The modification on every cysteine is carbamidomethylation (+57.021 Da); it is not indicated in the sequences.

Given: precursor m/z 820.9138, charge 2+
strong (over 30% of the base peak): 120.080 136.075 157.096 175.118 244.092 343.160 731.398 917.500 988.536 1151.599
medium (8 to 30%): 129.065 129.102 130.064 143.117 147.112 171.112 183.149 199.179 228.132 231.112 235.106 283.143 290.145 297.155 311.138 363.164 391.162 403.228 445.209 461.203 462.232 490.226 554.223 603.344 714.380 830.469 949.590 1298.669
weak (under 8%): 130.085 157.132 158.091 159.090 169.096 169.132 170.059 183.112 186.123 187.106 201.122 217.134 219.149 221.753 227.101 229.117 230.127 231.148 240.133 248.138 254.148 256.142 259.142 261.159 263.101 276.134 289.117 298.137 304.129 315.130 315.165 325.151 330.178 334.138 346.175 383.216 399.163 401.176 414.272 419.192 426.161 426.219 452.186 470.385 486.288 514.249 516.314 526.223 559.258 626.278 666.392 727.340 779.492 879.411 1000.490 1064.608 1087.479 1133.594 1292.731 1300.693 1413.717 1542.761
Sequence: VGADFYASVQSIIDR
Estimated probability: 99%
Not ruled out: n/a
Modified residues: none; Molecular formula: C73H113N19O24; Share of listed intensity explained: 69%; Bond coverage: 13 of 14; Observed mass: 1639.813 Da
Peak annotations: 120.080 [imm(F)]; 129.065 [internal GA]; 129.102 [a2]; 136.075 [imm(Y)]; 157.096 [b2]; 158.091 [y1-17]; 169.096 [internal SV-18]; 175.118 [y1]; 183.112 [internal SI-18]; 187.106 [internal SV]; 201.122 [internal SI]; 228.132 [b3]; 229.117 [internal ID]; 235.106 [internal YA]; 244.092 [internal GAD]; 263.101 [internal DF]; 283.143 [internal FY-28]; 290.145 [y2]; 311.138 [internal FY]; 315.165 [a4]; 325.151 [b4-18]; 334.138 [internal ADF]; 343.160 [b4]; 391.162 [internal GADF]; 403.228 [y3]; 426.161 [internal DFY]; 462.232 [a5]; 490.226 [b5]; 516.314 [y4]; 603.344 [y5]; 714.380 [y6-17]; 731.398 [y6]; 830.469 [y7]; 917.500 [y8]; 988.536 [y9]; 1133.594 [y10-18]; 1151.599 [y10]; 1298.669 [y11]

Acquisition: The sample was sourced from Nitrospira moscoviensis. The sample: run type: fraction series; strain: M-1; genome: NZ_CP011801.1; material: cells; medium: NOB mineral salts medium with nitrite; setting: membrane bioreactor, steady state; extract: soluble protein fraction, high pH reversed-phase fractionated; fraction: high pH fraction 6. The peptides come from proteins digested with trypsin. Spectra were acquired on Q Exactive.